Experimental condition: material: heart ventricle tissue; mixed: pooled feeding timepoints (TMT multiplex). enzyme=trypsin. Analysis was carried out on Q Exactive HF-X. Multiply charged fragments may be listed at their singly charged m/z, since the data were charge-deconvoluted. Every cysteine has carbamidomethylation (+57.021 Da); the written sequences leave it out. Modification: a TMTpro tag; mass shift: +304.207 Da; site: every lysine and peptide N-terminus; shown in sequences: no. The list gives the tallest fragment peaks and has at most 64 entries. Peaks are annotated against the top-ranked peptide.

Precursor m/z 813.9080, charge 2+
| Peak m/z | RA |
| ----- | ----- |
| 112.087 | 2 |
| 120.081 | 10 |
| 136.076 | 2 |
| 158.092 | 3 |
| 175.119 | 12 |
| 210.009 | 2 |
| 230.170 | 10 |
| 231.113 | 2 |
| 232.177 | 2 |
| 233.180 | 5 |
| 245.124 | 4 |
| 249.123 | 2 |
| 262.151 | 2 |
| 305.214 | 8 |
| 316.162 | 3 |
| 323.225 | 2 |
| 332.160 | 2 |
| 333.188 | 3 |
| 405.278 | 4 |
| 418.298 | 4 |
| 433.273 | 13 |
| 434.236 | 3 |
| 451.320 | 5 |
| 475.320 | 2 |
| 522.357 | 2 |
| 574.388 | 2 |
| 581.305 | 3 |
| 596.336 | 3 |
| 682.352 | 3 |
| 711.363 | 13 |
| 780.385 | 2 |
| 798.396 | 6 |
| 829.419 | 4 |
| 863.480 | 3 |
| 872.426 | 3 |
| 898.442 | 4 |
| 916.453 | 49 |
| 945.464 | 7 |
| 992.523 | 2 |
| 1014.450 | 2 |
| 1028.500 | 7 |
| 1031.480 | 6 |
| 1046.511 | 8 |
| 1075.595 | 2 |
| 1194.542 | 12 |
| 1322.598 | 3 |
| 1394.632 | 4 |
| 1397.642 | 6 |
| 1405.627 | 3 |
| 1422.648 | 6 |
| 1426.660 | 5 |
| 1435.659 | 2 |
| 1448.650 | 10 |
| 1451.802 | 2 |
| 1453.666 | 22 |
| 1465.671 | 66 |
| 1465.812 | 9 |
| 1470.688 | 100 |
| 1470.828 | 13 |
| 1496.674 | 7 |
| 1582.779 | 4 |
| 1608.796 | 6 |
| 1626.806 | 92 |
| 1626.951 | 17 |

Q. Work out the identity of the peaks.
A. y1+ 175.119; y2+ 262.151; y3+ 333.188; y4+ 434.236; y5+ 581.305; y6+ 682.352; y7+ 829.419; y8+ 916.453; y9+ 1031.480; y10+ 1194.542; b1+ 433.273; b2+ 596.336; b3+ 711.363; b4+ 798.396; b5+ 945.464; b6+ 1046.511; y1-NH3+ 158.092; y2-NH3+ 245.124; y3-NH3+ 316.162; y8-H2O+ 898.442; y9-NH3+ 1014.450; b4-H2O+ 780.385; b6-H2O+ 1028.500; b10-NH3+ 1435.659; a1+ 405.278; parent+ 1626.806; imm R-NH3 112.087; imm F 120.081; imm Y 136.076; cleaved tag 305.214

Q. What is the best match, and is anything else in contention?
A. QYDSFTFTASR
Est. probability: 99%

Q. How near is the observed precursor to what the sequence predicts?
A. The computed m/z is 813.9078; the error is therefore +0.3 ppm.

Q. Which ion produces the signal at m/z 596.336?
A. The m/z 596.336 peak is b2+, meaning the first 2 residues (QY), charge 1+.

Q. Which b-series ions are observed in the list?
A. b1, b2, b3, b4, b5 and b6.